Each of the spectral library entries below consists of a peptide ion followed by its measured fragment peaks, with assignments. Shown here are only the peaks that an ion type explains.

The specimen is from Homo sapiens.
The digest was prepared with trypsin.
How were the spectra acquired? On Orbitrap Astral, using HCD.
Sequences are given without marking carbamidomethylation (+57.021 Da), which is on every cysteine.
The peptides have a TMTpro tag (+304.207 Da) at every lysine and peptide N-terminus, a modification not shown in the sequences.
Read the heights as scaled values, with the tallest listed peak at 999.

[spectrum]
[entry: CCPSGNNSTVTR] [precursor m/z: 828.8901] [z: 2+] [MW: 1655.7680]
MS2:
112.086=456 immonium R-17
175.118=517 y1
259.138=947 y2-17
563.314=321 y5
660.340=423 y6-17
677.361=445 y6
848.428=438 y8
1032.508=905 y10
1192.544=999 y11
1282.536=494 b9
Estimated probability: 99%

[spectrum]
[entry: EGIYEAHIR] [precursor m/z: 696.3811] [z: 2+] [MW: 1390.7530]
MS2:
110.072=915 immonium H
136.075=223 immonium Y
175.120=999 y1
288.201=571 y2
305.217=774 cleaved tag
434.263=558 b1
496.301=430 y4
958.505=547 y8
967.506=510 b6
Estimated probability: 98%

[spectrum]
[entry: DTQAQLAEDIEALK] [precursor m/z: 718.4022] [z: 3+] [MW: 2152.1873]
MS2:
314.169=72 int LAE
316.114=198 int AED
358.158=110 int EDI
420.241=140 b1
429.196=216 int LAED
451.317=999 y1
521.295=185 b2
564.402=402 y2
635.442=333 y3
649.351=526 b3
720.382=327 b4
764.487=174 y4
831.427=88 b5-17
848.443=760 b5
961.521=266 b6
Estimated probability: 99%

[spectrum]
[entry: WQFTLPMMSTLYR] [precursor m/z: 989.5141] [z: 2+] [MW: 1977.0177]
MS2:
120.080=239 immonium F
175.120=308 y1
321.155=569 y2-17
377.179=427 y6-17^2
447.171=557 int PMMS
451.263=237 y3
463.295=579 a1
491.295=999 b1
619.352=895 b2
770.394=351 y6
867.472=724 b4
963.516=366 b5-17
980.553=495 b5
1212.615=245 y10
1359.669=454 y11
1469.731=448 y12-18
1487.748=398 y12
Estimated probability: 99%

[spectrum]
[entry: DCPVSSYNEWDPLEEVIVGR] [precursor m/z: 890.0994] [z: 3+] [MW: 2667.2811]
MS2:
136.076=370 immonium Y
159.091=238 immonium W
175.119=278 y1
183.149=281 int PL-28
211.144=129 int PL
215.112=58 y2-17
216.097=71 int NE-28
232.141=176 y2
244.091=58 int NE
302.113=78 int WD
314.180=67 y3-17
420.242=276 b1
444.292=72 y4
452.179=71 int SSYN
543.362=96 y5
580.274=444 b2
672.405=146 y6
748.396=134 a4
776.391=353 b4
783.428=139 y7-18
801.452=160 y7
845.419=102 b5-18
863.428=130 b5
950.456=140 b6
1011.584=999 y9
1295.662=78 y11-17
Estimated probability: 99%

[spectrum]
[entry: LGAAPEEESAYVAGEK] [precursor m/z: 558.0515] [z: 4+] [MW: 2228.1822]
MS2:
136.075=548 immonium Y
159.075=103 int SA
171.114=51 int VA
187.071=114 int GE
199.106=65 int PE-28
227.102=238 int PE
281.680=55 y2-18^2
319.196=82 y3^2
356.146=301 int PEE
418.300=230 b1
451.184=49 int ESAY
451.318=442 y1
475.319=249 b2
485.184=184 int PEEE
546.356=628 b3
553.549=66 parent-18^4
580.362=113 y2
617.393=999 b4
637.382=382 y3
643.258=82 int PEEESA
708.419=316 y4
843.488=150 b6
Estimated probability: 99%